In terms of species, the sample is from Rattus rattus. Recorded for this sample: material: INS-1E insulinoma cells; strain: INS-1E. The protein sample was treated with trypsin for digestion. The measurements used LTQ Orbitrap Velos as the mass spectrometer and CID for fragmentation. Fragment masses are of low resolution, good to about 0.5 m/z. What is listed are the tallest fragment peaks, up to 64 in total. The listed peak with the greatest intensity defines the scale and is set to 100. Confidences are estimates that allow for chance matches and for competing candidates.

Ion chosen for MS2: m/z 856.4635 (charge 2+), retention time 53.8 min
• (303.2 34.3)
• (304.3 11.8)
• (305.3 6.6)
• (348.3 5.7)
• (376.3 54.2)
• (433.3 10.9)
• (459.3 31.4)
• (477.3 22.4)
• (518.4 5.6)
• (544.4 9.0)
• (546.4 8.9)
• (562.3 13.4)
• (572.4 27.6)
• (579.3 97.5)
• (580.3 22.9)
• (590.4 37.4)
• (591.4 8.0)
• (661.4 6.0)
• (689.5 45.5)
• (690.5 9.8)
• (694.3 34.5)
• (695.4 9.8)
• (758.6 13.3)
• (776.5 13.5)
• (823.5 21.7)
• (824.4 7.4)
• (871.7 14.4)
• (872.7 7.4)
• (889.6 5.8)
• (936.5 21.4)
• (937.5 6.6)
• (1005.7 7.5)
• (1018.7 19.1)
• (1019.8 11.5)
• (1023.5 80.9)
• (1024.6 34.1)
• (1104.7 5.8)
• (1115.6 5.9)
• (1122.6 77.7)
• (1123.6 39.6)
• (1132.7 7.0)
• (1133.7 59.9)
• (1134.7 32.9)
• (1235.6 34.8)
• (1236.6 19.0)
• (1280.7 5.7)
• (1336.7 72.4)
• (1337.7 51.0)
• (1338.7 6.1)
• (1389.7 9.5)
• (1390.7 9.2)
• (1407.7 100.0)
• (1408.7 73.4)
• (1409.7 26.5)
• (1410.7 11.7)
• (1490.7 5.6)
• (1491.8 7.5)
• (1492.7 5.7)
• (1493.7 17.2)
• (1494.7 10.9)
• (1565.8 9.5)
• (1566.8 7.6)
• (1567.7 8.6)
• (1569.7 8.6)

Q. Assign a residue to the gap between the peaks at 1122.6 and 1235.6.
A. It works out to 113.0, which fits leucine or isoleucine (L/I) (residue mass 113.1).

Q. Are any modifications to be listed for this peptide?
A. Yes. What should be reported: an iTRAQ 8-plex tag on the N-terminus.

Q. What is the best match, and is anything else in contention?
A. {"(itraq8)-ATIVSLEDFEQR": 0.99}

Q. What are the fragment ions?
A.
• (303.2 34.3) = y2
• (304.3 11.8) = ?
• (305.3 6.6) = ?
• (348.3 5.7) = a1
• (376.3 54.2) = b1
• (433.3 10.9) = ?
• (459.3 31.4) = b2-18
• (477.3 22.4) = b2
• (518.4 5.6) = ?
• (544.4 9.0) = ?
• (546.4 8.9) = ?
• (562.3 13.4) = y4-17 or a3
• (572.4 27.6) = b3-18
• (579.3 97.5) = y4
• (580.3 22.9) = y4+i
• (590.4 37.4) = b3
• (591.4 8.0) = b3+i
• (661.4 6.0) = a4
• (689.5 45.5) = b4
• (690.5 9.8) = b4+i
• (694.3 34.5) = y5
• (695.4 9.8) = y5+i
• (758.6 13.3) = b5-18
• (776.5 13.5) = b5
• (823.5 21.7) = y6
• (824.4 7.4) = y6+i
• (871.7 14.4) = b6-18
• (872.7 7.4) = b6-18+i
• (889.6 5.8) = b6
• (936.5 21.4) = y7
• (937.5 6.6) = y7+i
• (1005.7 7.5) = ?
• (1018.7 19.1) = b7
• (1019.8 11.5) = b7+i
• (1023.5 80.9) = y8
• (1024.6 34.1) = y8+i
• (1104.7 5.8) = y9-18
• (1115.6 5.9) = b8-18
• (1122.6 77.7) = y9
• (1123.6 39.6) = y9+i
• (1132.7 7.0) = ?
• (1133.7 59.9) = b8
• (1134.7 32.9) = b8+i
• (1235.6 34.8) = y10
• (1236.6 19.0) = y10+i
• (1280.7 5.7) = b9
• (1336.7 72.4) = y11
• (1337.7 51.0) = y11+i
• (1338.7 6.1) = ?
• (1389.7 9.5) = ?
• (1390.7 9.2) = ?
• (1407.7 100.0) = ?
• (1408.7 73.4) = ?
• (1409.7 26.5) = ?
• (1410.7 11.7) = ?
• (1490.7 5.6) = ?
• (1491.8 7.5) = ?
• (1492.7 5.7) = ?
• (1493.7 17.2) = ?
• (1494.7 10.9) = ?
• (1565.8 9.5) = ?
• (1566.8 7.6) = ?
• (1567.7 8.6) = ?
• (1569.7 8.6) = ?

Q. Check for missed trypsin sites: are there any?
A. None were missed.

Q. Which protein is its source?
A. Nuclear distribution protein nudE-like 1 (Ndel1, Q78PB6, Rattus norvegicus), residues 131 to 142.

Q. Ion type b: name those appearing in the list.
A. b1, b2, b3, b4, b5, b6, b7, b8 and b9.